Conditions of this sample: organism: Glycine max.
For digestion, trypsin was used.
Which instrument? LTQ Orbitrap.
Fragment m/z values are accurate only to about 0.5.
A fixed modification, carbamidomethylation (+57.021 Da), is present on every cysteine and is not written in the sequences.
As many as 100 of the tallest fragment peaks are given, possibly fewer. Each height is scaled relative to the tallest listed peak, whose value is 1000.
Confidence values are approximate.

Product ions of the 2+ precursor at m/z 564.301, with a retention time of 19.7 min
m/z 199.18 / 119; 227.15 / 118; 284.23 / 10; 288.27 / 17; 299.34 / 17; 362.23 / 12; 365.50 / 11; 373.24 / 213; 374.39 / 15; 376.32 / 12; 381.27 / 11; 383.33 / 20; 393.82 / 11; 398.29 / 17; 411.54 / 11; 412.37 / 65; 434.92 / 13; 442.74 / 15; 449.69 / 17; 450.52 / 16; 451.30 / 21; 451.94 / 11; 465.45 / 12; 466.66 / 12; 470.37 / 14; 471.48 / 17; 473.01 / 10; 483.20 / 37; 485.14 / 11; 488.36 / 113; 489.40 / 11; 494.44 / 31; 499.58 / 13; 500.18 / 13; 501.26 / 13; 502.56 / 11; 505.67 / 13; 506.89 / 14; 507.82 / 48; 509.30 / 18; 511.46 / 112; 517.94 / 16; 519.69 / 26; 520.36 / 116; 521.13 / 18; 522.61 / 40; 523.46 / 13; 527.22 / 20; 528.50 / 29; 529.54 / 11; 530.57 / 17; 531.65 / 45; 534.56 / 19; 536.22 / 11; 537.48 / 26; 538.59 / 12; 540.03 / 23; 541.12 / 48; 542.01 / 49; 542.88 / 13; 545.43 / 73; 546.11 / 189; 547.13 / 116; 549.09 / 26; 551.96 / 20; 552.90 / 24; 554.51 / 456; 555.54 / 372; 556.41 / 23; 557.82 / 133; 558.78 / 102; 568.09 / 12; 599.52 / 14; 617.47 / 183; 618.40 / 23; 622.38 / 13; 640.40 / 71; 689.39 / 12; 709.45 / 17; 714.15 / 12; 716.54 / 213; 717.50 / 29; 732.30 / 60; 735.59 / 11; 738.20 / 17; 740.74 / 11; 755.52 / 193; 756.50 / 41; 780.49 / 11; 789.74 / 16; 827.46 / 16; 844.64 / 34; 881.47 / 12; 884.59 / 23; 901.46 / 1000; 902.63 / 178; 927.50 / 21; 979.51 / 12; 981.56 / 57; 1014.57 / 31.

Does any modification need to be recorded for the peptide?
No modification to report.

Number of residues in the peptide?
10 residues.

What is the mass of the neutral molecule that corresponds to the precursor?
Mass (neutral) 1126.587 Da, computed as (m/z − 1.00728) × 2.

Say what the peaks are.
199.18 a2, 227.15 b2, 373.24 y3, 374.39 y3 13C, 412.37 b4, 451.30 y8++, 488.36 y4, 489.40 y4 13C, 494.44 b5-NH3, 507.82 y9++, 511.46 b5, 617.47 y5, 618.40 y5 13C, 640.40 b6, 716.54 y6, 717.50 y6 13C, 755.52 b7, 756.50 b7 13C, 844.64 y7, 884.59 y8-NH3, 901.46 y8, 902.63 y8 13C, 981.56 b9, 1014.57 y9

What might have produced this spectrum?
{"IIGQVEDPEK": 0.99}

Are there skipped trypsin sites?
None.

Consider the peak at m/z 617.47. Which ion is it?
The identity of the m/z 617.47 peak is y5: the last 5 residues (EDPEK), charge 1+.